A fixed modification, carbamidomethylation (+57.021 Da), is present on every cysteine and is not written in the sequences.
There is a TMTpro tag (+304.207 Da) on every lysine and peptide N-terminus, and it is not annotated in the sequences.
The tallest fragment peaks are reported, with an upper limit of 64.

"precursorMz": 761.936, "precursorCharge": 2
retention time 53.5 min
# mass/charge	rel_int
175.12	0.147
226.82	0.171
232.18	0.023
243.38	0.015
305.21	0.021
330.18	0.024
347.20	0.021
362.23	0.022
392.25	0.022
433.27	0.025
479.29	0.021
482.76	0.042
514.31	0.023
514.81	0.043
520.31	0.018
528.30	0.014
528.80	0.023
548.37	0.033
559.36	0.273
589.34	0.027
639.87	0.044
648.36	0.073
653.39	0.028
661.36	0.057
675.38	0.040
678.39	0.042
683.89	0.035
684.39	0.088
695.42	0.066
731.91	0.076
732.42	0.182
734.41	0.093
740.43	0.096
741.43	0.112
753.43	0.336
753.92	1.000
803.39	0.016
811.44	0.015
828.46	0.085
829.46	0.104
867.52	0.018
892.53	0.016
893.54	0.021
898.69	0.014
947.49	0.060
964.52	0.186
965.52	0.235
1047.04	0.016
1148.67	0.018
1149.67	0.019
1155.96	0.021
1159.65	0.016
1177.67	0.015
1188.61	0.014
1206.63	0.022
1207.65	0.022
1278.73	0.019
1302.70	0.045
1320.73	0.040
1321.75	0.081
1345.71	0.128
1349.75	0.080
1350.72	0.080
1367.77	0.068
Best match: SFRPGDVITAR - confident
Mods: only the fixed ones; Formula: C61[13C]7H112N18[15N]2O19; Monoisotopic mass: 1521.8588 Da; Intensity explained: 28%; Backbone bonds with an ion: 5 of 10; Measured neutral mass: 1521.857 Da; Stretches of unproven order: F2-R3, P4-D6, V7-I8, T9-A10
Annotated peaks: 753.43 (parent-NH3++); 559.36 (y5+); 964.52 (b6+); 175.12 (y1+); 828.46 (y8+); 695.42 (b3+); 947.49 (b6-NH3+); 678.39 (b3-NH3+); 482.76 (b6++); 330.18 (y3-NH3+); 392.25 (b1+); 305.21 (tag ion); 347.20 (y3+); 1159.65 (b8-NH3+); 811.44 (y8-NH3+)

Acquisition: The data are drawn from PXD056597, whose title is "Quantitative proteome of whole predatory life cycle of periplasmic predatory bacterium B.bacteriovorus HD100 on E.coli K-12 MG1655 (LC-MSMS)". Sample: Bdellovibrio bacteriovorus HD100. Experimental condition: strain: HD100 and K-12 MG1655; material: cell pellet; genotype: wild type; medium: Ca/HEPES buffer. Cleaved with trypsin. Instrument | Orbitrap Fusion Lumos.